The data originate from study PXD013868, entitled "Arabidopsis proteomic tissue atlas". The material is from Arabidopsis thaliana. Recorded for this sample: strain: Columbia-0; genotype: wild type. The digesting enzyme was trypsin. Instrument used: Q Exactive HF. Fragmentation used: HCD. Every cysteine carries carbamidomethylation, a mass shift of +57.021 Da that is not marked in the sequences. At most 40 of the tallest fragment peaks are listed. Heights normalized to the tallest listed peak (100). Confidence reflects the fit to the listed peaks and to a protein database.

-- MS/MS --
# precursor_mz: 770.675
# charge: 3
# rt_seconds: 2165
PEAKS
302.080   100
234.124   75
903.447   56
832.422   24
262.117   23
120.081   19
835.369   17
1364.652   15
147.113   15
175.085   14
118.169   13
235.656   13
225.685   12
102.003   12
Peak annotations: 120.081 = F immonium, 147.113 = y1, 234.124 = a2, 262.117 = b2, 832.422 = y7, 835.369 = b7, 903.447 = y8
Candidates:
1. NFSDEKNEENEAATENNQVK (prob. 90%)
Modifications: none
Calculated mass: 2309.0044 Da
Backbone bonds with an ion: 5 of 19
Stretches of unproven order: N1-F2, S3-N7, E8-A12, T14-V19